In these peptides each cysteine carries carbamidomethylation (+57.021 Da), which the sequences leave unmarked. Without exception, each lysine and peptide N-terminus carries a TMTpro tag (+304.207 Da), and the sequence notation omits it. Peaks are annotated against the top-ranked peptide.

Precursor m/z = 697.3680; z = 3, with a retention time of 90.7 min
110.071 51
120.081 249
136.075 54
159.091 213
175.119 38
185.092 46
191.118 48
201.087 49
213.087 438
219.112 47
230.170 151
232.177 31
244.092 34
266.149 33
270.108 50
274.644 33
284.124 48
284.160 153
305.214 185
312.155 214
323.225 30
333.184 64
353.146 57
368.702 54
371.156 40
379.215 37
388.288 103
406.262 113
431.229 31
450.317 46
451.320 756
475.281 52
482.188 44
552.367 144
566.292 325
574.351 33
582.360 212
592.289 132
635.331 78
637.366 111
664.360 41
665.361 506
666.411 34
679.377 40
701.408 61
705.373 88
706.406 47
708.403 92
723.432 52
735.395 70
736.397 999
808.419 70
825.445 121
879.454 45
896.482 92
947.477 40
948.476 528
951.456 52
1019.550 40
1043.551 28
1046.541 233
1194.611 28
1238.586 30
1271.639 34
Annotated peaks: 451.320: y(1) +K, 582.360: y(2) +M, 825.445: y(4) +EN, 896.482: y(5) +A, 1043.551: y(6) +F, 406.262: b(1) +T, 566.292: b(2) +C, 665.361: b(3) +V, 736.397: b(4) +A, 948.476: b(6) +PD, 1194.611: b(8) +VF, 679.377: y(3)-NH3, 808.419: y(4)-NH3, 879.454: y(5)-NH3, 637.366: a(3), 708.403: a(4), 185.092: internal-PD-CO, 191.118: internal-FA-CO, 201.087: internal-AE, 213.087: internal-PD, 219.112: internal-FA, 244.092: internal-EN, 284.124: internal-APD, 312.155: internal-PDV, 120.081: imm(F), 305.214: tag ion
Sequence: TCVAPDVFAENMK, probability 99%
Modified residues: only the fixed ones; Share of listed intensity explained: 68%; Backbone bonds with an ion: 10 of 12; Protein's organism: Mus musculus; Residues whose order the peaks leave open: P5-D6, E10-N11

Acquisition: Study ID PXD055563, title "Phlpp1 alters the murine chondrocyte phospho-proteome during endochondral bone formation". The analysed material came from Mus musculus. Sample details: material: chondrocytes; extract: total protein (unenriched); fraction: 04. For digestion, trypsin was used. The instrument in this experiment was Orbitrap Fusion Lumos.